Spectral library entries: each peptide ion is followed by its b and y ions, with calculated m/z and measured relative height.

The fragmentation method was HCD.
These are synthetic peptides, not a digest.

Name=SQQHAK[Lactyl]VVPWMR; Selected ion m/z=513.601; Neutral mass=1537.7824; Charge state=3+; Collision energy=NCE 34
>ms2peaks
175.1190(219) = y1
216.0979(65) = b2
295.1494(140) = y4^2+
306.1594(64) = y2
376.6879(112) = b6^2+
426.2221(21) = b7^2+
481.2154(67) = b4
492.2387(140) = y3
552.2525(122) = b5
589.2915(1000) = y4
598.3239(19) = y9^2+
688.3599(145) = y5
752.3686(327) = b6
787.4283(81) = y6
851.4370(218) = b7
950.5054(21) = b8
987.5444(19) = y7
1058.5815(56) = y8
//

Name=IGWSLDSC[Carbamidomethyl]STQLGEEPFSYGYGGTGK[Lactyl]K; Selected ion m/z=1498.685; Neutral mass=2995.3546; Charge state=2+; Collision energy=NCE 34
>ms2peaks
147.1128(67) = y1
171.1128(53) = b2
347.2289(221) = y2
357.1921(81) = b3
404.2504(245) = y3
444.2242(133) = b4
505.2980(196) = y4
562.3195(235) = y5
619.3409(813) = y6
672.3351(112) = b6
759.3672(47) = b7
782.4043(384) = y7
839.4258(942) = y8
1002.4891(423) = y9
1089.5211(469) = y10
1236.5895(106) = y11
1333.6423(1000) = y12
1462.6849(166) = y13
1591.7275(64) = y14
1648.7489(298) = y15
1761.8330(98) = y16
//

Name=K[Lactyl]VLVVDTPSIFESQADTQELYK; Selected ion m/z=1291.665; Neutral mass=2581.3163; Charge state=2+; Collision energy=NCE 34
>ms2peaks
147.1128(53) = y1
300.1918(1000) = b2
310.1761(87) = y2
413.2758(995) = b3
423.2602(53) = y3
512.3442(336) = b4
552.3028(73) = y4
611.4127(63) = b5
680.3614(60) = y5
781.4091(172) = y6
827.4873(60) = b7
878.4254(62) = y15^2+
896.4360(119) = y7
967.4731(129) = y8
1095.5317(57) = y9
1182.5637(189) = y10
1311.6063(50) = y11
1458.6747(142) = y12
1571.7588(40) = y13
1658.7908(25) = y14
1755.8436(212) = y15
1856.8912(46) = y16
1971.9182(36) = y17
//

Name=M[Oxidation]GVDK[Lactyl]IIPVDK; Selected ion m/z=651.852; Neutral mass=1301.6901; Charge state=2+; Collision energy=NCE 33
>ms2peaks
147.1128(63) = y1
205.0641(144) = b2
262.1397(260) = y2
304.1326(186) = b3
361.2082(39) = y3
419.1595(74) = b4
442.7762(10) = y7^2+
458.2609(1000) = y4
571.3450(167) = y5
619.2756(71) = b5
684.4291(104) = y6
732.3597(81) = b6
845.4437(34) = b7
884.5452(70) = y7
999.5721(197) = y8
1098.6405(22) = y9
1155.6620(41) = y10
//

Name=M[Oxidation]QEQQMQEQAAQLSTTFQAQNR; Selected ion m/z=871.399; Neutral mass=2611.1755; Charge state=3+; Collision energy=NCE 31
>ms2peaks
175.1190(261) = y1
276.1013(223) = b2
289.1619(262) = y2
405.1439(167) = b3
417.2205(235) = y3
483.2436(10) = y8^2+
488.2576(442) = y4
526.7596(11) = y9^2+
533.2025(261) = b4
583.3016(16) = y10^2+
616.3162(234) = y5
661.2610(548) = b5
763.3846(482) = y6
792.3015(388) = b6
864.4323(469) = y7
920.3600(313) = b7
965.4799(362) = y8
1049.4027(187) = b8
1052.5120(1000) = y9
1165.5961(447) = y10
1177.4612(41) = b9
1248.4983(64) = b10
1293.6545(260) = y11
1364.6917(102) = y12
1435.7288(53) = y13
1692.8300(42) = y15
//

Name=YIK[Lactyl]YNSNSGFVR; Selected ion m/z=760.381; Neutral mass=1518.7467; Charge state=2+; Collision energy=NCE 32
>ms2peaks
175.1190(542) = y1
274.1874(125) = y2
277.1547(93) = b2
477.2708(454) = b3
478.2773(230) = y4
565.3093(109) = y5
622.3069(187) = y10^2+
679.3522(149) = y6
766.3842(285) = y7
880.4272(760) = y8
955.4520(9) = b7
1043.4905(1000) = y9
1099.5055(9) = b9
1243.6066(644) = y10
1356.6907(97) = y11
//

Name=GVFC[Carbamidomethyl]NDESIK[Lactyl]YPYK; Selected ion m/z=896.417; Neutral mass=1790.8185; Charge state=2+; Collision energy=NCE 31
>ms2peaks
147.1128(675) = y1
157.0972(274) = b2
304.1656(81) = b3
310.1761(132) = y2
407.2289(1000) = y3
550.2871(92) = y8^2+
570.2922(649) = y4
611.7740(91) = b10^2+
770.4083(128) = y5
883.4924(52) = y6
970.5244(187) = y7
1099.5670(189) = y8
1214.5940(107) = y9
1328.6368(84) = y10
//

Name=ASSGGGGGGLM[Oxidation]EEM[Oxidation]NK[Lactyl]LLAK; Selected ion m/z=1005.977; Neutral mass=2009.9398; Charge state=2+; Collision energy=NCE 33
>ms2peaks
147.1128(694) = y1
218.1499(1000) = y2
331.2340(832) = y3
444.3181(522) = y4
588.2372(71) = b9
644.4341(268) = y5
655.8202(108) = y10^2+
701.3213(98) = b10
758.4771(245) = y6
769.3837(91) = y13^2+
784.3218(82) = b16^2+
826.4052(68) = y15^2+
848.3567(93) = b11
905.5125(221) = y7
970.4586(81) = y19^2+
1034.5551(397) = y8
1163.5977(577) = y9
1310.6331(403) = y10
1480.7385(103) = y12
//

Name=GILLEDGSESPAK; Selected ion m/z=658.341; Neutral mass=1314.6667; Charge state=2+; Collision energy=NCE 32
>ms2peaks
147.1128(1000) = y1
171.1128(411) = b2
218.1499(113) = y2
284.1969(318) = b3
315.2027(287) = y3
338.1690(65) = y7^2+
397.2809(28) = b4
402.2347(66) = y4
618.3093(16) = y6
641.3505(575) = b6
675.3308(237) = y7
698.3719(55) = b7
790.3577(125) = y8
919.4003(352) = y9
1001.4786(34) = b10
1032.4844(172) = y10
1145.5685(167) = y11
1169.5685(54) = b12
//

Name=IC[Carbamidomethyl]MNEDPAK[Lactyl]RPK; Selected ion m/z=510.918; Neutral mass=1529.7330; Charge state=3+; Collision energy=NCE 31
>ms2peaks
147.1128(462) = y1
244.1656(156) = y2
300.6950(20) = y4^2+
384.7400(861) = y6^2+
400.2667(99) = y3
442.2534(74) = y7^2+
506.7747(40) = y8^2+
563.7962(233) = y9^2+
600.3828(221) = y4
629.3165(579) = y10^2+
671.4199(150) = y5
768.4727(1000) = y6
883.4996(158) = y7
1012.5422(109) = y8
1126.5851(48) = y9
//

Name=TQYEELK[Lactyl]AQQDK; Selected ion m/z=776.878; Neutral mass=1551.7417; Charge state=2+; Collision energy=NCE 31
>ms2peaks
147.1128(122) = y1
230.1135(1000) = b2
262.1397(109) = y2
390.1983(138) = y3
393.1768(102) = b3
395.2087(9) = y6^2+
518.2533(160) = b8^2+
518.2569(160) = y4
522.2195(57) = b4
589.2940(376) = y5
646.3119(5) = b10^2+
651.2620(58) = b5
662.3250(19) = y10^2+
764.3461(23) = b6
789.4101(322) = y6
902.4942(198) = y7
1031.5367(212) = y8
1035.4993(12) = b8
1160.5793(253) = y9
1163.5579(7) = b9
1323.6427(433) = y10
1451.7013(2) = y11
//